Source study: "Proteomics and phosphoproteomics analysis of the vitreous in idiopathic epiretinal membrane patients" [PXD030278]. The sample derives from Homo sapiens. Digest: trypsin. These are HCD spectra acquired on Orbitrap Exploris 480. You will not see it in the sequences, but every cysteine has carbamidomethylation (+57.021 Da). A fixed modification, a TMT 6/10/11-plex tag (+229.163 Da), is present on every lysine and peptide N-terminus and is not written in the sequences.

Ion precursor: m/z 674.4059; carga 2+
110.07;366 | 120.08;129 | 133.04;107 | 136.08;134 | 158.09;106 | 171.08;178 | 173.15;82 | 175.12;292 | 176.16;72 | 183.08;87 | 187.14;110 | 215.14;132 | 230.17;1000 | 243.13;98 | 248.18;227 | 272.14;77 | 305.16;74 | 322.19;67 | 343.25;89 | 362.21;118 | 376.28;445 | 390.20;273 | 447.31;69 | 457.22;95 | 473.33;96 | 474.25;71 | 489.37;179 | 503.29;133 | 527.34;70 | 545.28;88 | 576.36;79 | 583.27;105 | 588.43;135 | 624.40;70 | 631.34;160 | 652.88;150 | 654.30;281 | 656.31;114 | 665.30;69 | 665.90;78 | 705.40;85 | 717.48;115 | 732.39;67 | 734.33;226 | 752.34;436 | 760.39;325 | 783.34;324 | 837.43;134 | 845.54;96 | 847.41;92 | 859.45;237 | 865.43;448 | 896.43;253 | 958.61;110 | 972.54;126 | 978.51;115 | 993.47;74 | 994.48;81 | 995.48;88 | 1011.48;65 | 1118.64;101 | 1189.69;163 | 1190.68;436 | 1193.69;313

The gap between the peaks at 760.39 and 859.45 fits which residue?
Taking the difference yields 99.06, in agreement with valine (V), residue mass 99.07.

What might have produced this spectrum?
CLQEVLK
Chance of being right: 0.99

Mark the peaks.
376.28  y1
588.43  y3
717.48  y4
845.54  y5
958.61  y6
390.20  b1
503.29  b2
631.34  b3
760.39  b4
859.45  b5
972.54  b6
362.21  a1
732.39  a4
665.90  precursor-NH3^2
133.04  Imm-C(cam)
230.17  cleaved tag

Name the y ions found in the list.
y1, y3, y4, y5 and y6.

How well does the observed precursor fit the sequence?
Theoretical m/z = 674.4072, thus error = -1.9 ppm.

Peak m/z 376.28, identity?
Identity of m/z 376.28: y1 - the last residue (K), charge 1+.

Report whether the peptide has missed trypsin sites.
No site was missed.